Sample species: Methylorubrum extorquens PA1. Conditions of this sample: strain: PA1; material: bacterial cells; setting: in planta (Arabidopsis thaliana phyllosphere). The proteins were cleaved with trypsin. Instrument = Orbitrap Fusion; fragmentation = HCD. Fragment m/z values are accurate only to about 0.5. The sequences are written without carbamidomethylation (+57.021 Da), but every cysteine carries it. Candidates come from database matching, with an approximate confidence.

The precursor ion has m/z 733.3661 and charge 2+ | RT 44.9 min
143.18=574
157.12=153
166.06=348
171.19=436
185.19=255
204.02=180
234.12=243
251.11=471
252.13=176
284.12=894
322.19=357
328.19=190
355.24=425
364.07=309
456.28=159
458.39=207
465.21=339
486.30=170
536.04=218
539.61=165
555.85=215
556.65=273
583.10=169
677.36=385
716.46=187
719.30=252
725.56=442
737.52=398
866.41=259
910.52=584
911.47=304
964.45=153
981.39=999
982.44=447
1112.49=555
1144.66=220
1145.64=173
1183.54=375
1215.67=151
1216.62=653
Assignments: 910.52: y8, 981.39: y9 +A, 1144.66: y10 +Y, 1215.67: y11 +A, 251.11: b2 +IH, 322.19: b3 +A, 157.12: y1-H2O, 964.45: y9-NH3, 911.47: y8 iso1, 982.44: y9 iso1, 1145.64: y10 iso1
Top candidate: IHAYAPYAFGAER 90%
Modified residues: none | Molecular formula: C69H96N18O18 | Theoretical neutral mass: 1464.7150 Da | Mass error: +1.8 ppm | Share of listed intensity explained: 30% | Backbone bonds with an ion: 4 of 12 | Observed mass: 1464.718 Da